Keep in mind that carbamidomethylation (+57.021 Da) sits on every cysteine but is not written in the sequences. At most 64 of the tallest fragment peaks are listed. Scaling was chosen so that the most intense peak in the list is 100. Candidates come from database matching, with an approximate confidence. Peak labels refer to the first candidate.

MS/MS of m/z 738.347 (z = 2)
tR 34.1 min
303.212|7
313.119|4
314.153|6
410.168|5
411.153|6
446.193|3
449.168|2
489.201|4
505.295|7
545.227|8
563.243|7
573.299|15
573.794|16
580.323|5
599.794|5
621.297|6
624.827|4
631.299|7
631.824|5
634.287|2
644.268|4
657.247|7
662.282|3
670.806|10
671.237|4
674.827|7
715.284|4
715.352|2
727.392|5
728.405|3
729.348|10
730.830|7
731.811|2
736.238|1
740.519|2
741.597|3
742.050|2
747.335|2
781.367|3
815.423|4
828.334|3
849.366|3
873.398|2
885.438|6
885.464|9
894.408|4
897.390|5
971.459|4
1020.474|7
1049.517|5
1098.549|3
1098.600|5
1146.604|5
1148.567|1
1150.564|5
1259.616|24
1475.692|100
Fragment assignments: 1475.692 p, 1259.616 y(10), 573.299 y(9)++, 729.348 p-H2O++, 885.464 y(7), 303.212 y(2), 411.153 b(4)-NH3, 410.168 b(4)-H2O, 727.392 y(5), 580.323 y(4), 644.268 b(6)-H2O, 313.119 b(3)-H2O, 662.282 b(6), 634.287 a(6)
Top candidate: ESNPYASFYNKR (0.99)
Molecular formula: C66H94N18O21
Calculated monoisotopic mass: 1474.6841 Da
Species: Flavobacterium johnsoniae
Observed mass: 1474.679 Da
Residues the ladder does not order: E1-S2, P4-Y5, Y9-N10, K11-R12

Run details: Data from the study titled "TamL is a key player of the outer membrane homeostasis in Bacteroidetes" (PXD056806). organism=Flavobacterium johnsoniae. Peptides were produced with trypsin as the protease. The spectra were recorded on timsTOF Pro.